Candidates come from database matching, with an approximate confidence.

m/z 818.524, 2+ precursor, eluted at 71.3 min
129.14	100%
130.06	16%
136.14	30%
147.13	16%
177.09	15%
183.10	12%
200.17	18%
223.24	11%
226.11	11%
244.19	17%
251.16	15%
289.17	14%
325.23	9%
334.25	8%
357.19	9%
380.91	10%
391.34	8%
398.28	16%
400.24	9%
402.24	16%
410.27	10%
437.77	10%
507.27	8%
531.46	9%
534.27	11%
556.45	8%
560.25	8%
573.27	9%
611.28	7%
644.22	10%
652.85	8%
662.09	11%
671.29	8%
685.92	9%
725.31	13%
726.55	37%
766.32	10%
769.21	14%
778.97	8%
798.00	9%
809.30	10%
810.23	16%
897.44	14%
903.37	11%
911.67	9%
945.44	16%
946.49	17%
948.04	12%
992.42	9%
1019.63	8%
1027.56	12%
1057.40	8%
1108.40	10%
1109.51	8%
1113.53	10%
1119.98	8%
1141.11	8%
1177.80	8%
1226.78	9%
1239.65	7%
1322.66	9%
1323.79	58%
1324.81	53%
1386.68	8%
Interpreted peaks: 129.14 -> y1-H2O | 147.13 -> y1 | 200.17 -> y2-H2O | 289.17 -> y3 | 402.24 -> y4 | 410.27 -> b4 | 611.28 -> y6-NH3 | 725.31 -> y7 | 726.55 -> y14++ | 911.67 -> b9 | 1113.53 -> y11 | 1226.78 -> y12 | 1323.79 -> y13 | 1324.81 -> y13 M+1
Interpretation: LAKPLSSLTPLILAAK (very weak); else IAKPLSSLTPLILAAK (very weak); else IAKPLSSLTPLIIAAK (very weak); else LAKPLSSLTPLIIAAK (very weak)
Measured neutral mass: 1635.033 Da

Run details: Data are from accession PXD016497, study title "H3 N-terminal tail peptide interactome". The sample originates from Xenopus laevis. The study asks why the histone variant H3.3, and in particular its serine 31, is required for Xenopus gastrulation. Biotinylated H3.3 N-terminal tail peptides (wild type, S31A, phospho-mimic S31D) were used as baits in pull-downs from interphase or mitotic Xenopus egg extracts to identify proteins attracted or repelled by the S31 change. Digestion of the proteins employed trypsin. MS2 spectra: HCD, acquired on Orbitrap Fusion. Fragment m/z values are accurate only to about 0.5.